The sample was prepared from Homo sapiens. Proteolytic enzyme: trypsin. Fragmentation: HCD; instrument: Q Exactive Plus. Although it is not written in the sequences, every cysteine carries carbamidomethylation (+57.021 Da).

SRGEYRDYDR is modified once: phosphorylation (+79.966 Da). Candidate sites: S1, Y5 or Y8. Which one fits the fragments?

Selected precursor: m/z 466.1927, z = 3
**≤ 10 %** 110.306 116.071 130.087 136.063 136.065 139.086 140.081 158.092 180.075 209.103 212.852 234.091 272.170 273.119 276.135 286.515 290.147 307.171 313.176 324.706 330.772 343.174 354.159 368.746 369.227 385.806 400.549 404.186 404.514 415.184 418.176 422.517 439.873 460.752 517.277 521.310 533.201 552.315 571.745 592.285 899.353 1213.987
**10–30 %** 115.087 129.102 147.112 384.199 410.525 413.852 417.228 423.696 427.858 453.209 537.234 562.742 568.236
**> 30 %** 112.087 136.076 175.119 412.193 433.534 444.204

There is a fit between y6(2+) at 444.204 and y8(2+) at 537.234 and S1, and none between y6(2+) at 444.204 and y8(2+) at 537.234 and Y5. When tested against y6(2+) at 444.204, y3 at 453.209 and y4 at 568.236, the placement at S1 holds and the placement at Y8 does not. So it is S1: S[Phospho]RGEYRDYDR.

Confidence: 0.99
Fragment matches: 433.534 (prec-H3PO4(3+)), 175.119 (y1), 136.076 (immonium Y), 444.204 (y6(2+)), 112.087 (immonium R-NH3), 412.193 (b4-H3PO4), 453.209 (y3), 410.525 (y9(3+)), 568.236 (y4), 537.234 (y8(2+)), 423.696 (b7-H3PO4(2+)), 562.742 (b9-H3PO4(2+)), 158.092 (y1-NH3), 290.147 (y2), 343.174 (int. RGE), 273.119 (y2-NH3), 354.159 (y5-NH3(2+))